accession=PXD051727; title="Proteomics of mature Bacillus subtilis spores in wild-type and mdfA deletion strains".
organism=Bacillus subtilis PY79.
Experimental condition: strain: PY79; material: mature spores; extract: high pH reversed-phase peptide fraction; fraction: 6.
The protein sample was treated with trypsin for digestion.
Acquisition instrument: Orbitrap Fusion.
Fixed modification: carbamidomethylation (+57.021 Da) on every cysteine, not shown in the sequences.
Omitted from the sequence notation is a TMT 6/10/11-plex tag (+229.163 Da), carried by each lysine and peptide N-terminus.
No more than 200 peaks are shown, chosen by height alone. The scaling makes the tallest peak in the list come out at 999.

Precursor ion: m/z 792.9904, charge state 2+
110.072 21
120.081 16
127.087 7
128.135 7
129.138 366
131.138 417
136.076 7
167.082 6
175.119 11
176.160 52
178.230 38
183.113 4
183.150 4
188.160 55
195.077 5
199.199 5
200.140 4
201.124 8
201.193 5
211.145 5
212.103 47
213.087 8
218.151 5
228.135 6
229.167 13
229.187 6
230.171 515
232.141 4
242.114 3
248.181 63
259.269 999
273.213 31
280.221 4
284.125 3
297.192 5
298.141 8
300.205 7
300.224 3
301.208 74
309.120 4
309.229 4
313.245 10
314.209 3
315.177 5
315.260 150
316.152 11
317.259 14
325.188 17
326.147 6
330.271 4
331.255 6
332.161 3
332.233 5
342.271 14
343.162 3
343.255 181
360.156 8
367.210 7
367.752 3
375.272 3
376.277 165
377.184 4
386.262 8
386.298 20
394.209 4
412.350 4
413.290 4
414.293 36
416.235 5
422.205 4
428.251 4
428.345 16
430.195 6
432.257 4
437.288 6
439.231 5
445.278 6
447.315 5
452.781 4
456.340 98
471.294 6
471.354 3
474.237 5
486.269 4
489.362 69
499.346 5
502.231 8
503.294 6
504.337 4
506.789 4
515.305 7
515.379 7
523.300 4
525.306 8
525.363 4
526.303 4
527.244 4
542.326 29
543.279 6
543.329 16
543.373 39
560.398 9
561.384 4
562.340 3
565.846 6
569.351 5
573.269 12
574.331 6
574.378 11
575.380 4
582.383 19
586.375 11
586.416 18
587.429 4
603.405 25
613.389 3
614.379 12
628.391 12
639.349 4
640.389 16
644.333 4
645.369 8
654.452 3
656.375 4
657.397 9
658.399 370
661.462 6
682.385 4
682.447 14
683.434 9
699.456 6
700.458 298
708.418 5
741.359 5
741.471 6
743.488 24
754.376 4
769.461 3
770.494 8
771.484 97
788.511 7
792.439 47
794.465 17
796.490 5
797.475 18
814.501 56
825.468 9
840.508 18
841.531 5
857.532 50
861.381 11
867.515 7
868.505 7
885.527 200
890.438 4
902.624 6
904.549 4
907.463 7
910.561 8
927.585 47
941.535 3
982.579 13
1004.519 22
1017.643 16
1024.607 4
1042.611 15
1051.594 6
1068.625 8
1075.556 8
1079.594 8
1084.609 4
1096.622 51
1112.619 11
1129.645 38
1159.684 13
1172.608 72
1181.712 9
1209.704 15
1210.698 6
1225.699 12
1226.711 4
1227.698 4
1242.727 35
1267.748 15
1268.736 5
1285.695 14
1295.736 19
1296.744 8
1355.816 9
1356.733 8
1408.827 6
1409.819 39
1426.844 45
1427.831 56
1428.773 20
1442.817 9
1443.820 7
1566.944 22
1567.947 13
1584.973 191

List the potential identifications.
ILSDLNPNIK - 99%

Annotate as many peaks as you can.
128.135 = tag reporter; 129.138 = tag reporter; 131.138 = tag reporter; 183.113 = internal-LS-H2O; 200.140 = internal-LN-CO; 201.124 = internal-LS; 212.103 = internal-NP; 228.135 = internal-LN; 230.171 = whole tag; 298.141 = internal-LSD-H2O; 315.260 = a1; 316.152 = internal-LSD; 325.188 = internal-LNP; 326.147 = internal-NPN; 343.162 = internal-DLN; 343.255 = b1; 376.277 = y1; 428.345 = a2; 430.195 = internal-SDLN; 439.231 = internal-LNPN; 456.340 = b2; 471.354 = y2-H2O; 489.362 = y2; 515.379 = a3; 525.363 = b3-H2O; 543.373 = b3; 586.375 = y3-NH3; 603.405 = y3; 640.389 = b4-H2O; 658.399 = b4; 682.447 = y4-H2O; 683.434 = y4-NH3; 700.458 = y4; 743.488 = a5; 771.484 = b5; 797.475 = y5-NH3; 814.501 = y5; 857.532 = a6; 867.515 = b6-H2O; 868.505 = b6-NH3; 885.527 = b6; 910.561 = y6-NH3; 927.585 = y6; 982.579 = b7; 1024.607 = y7-H2O; 1042.611 = y7; 1068.625 = a8; 1079.594 = b8-NH3; 1096.622 = b8; 1112.619 = y8-NH3; 1129.645 = y8; 1181.712 = a9; 1209.704 = b9; 1210.698 = b9 M+1; 1225.699 = y9-NH3; 1226.711 = y9-NH3 M+1; 1242.727 = y9; 1584.973 = prec
Probable second peptide in the scan: ALPAPDFAAAVTGR, charge 2, m/z 793.45; its peaks: 175.119 = y1; 232.141 = y2; 414.293 = b2; 432.257 = y4; 503.294 = y5; 574.331 = y6; 582.383 = b4; 645.369 = y7; 792.439 = y8; 794.465 = b6; 907.463 = y9; 941.535 = b7; 1004.519 = y10; 1075.556 = y11; 1172.608 = y12; 1285.695 = y13